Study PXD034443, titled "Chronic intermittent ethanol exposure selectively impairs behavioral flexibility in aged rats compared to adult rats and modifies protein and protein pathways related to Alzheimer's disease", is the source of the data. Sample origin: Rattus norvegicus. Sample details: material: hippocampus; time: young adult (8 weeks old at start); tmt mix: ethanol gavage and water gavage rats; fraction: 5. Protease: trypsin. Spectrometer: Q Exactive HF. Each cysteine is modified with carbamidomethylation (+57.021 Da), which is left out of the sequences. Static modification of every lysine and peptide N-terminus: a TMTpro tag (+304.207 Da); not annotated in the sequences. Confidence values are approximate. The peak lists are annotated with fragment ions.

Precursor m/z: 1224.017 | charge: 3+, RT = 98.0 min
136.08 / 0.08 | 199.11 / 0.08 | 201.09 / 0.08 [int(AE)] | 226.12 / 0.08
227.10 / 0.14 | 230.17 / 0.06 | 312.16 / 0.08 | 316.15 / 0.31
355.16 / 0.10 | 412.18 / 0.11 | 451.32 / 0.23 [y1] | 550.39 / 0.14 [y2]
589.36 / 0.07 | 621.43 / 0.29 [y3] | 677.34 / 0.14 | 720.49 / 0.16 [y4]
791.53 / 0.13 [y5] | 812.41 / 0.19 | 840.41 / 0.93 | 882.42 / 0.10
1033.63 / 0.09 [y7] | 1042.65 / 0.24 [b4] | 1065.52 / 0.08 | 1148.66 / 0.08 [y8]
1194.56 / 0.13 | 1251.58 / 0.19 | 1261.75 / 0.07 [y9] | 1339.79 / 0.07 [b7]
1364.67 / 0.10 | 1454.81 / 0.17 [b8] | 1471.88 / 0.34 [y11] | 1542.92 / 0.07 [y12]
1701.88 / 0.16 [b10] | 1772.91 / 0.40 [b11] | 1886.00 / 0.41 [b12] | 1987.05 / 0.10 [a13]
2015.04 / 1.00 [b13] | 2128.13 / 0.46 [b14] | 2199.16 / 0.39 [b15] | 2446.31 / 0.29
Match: ASFKPAEDSCALELAPILDNQAVAVK (0.99)
Monoisotopic mass: 3669.0269 Da; Explained intensity: 61%; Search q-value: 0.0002; From protein: Podocalyxin (Podxl, Q9WTQ2); Residues: 313-338; Observed mass: 3669.029 Da; Order not shown by the fragments: A1-K4, P5-E7, S9-C10, P16-I17, N20-Q21